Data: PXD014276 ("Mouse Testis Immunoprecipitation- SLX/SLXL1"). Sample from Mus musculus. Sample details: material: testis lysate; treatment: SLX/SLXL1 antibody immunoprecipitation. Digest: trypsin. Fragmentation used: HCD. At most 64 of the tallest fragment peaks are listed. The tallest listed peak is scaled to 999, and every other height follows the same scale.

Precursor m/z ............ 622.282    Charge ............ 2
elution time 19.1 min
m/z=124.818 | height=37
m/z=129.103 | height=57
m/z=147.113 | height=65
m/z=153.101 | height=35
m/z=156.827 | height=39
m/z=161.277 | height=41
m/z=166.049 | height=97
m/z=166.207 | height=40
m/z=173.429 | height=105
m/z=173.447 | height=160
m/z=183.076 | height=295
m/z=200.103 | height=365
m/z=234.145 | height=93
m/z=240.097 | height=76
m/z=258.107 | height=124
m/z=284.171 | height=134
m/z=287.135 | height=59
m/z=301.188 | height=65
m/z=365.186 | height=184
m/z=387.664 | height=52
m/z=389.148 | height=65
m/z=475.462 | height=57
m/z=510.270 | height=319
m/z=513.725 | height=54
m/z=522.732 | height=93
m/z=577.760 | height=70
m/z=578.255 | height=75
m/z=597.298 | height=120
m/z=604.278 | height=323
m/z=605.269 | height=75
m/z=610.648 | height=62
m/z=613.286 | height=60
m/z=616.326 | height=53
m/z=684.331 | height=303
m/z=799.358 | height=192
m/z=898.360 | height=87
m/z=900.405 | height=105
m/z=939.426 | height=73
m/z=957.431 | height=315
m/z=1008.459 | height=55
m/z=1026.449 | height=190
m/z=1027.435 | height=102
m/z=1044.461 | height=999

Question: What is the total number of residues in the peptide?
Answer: 12 residues long.

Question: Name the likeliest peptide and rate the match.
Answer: {"AQSGTDSSPEHK": 0.99}

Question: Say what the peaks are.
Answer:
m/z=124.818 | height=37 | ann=none
m/z=129.103 | height=57 | ann=y_1-H2O
m/z=147.113 | height=65 | ann=y_1
m/z=153.101 | height=35 | ann=none
m/z=156.827 | height=39 | ann=none
m/z=161.277 | height=41 | ann=none
m/z=166.049 | height=97 | ann=none
m/z=166.207 | height=40 | ann=none
m/z=173.429 | height=105 | ann=none
m/z=173.447 | height=160 | ann=none
m/z=183.076 | height=295 | ann=b_2-NH3
m/z=200.103 | height=365 | ann=b_2
m/z=234.145 | height=93 | ann=none
m/z=240.097 | height=76 | ann=none
m/z=258.107 | height=124 | ann=none
m/z=284.171 | height=134 | ann=y_2
m/z=287.135 | height=59 | ann=b_3
m/z=301.188 | height=65 | ann=none
m/z=365.186 | height=184 | ann=none
m/z=387.664 | height=52 | ann=none
m/z=389.148 | height=65 | ann=none
m/z=475.462 | height=57 | ann=none
m/z=510.270 | height=319 | ann=y_4
m/z=513.725 | height=54 | ann=y_10-H2O^2
m/z=522.732 | height=93 | ann=y_10^2
m/z=577.760 | height=70 | ann=y_11-H2O^2
m/z=578.255 | height=75 | ann=y_11-NH3^2
m/z=597.298 | height=120 | ann=y_5
m/z=604.278 | height=323 | ann=none
m/z=605.269 | height=75 | ann=none
m/z=610.648 | height=62 | ann=none
m/z=613.286 | height=60 | ann=none
m/z=616.326 | height=53 | ann=none
m/z=684.331 | height=303 | ann=y_6
m/z=799.358 | height=192 | ann=y_7
m/z=898.360 | height=87 | ann=none
m/z=900.405 | height=105 | ann=y_8
m/z=939.426 | height=73 | ann=none
m/z=957.431 | height=315 | ann=y_9
m/z=1008.459 | height=55 | ann=none
m/z=1026.449 | height=190 | ann=y_10-H2O
m/z=1027.435 | height=102 | ann=y_10-NH3
m/z=1044.461 | height=999 | ann=y_10

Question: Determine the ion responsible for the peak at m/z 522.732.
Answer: The signal at m/z 522.732 is annotated y_10^2: the last 10 residues (SGTDSSPEHK), charge 2+.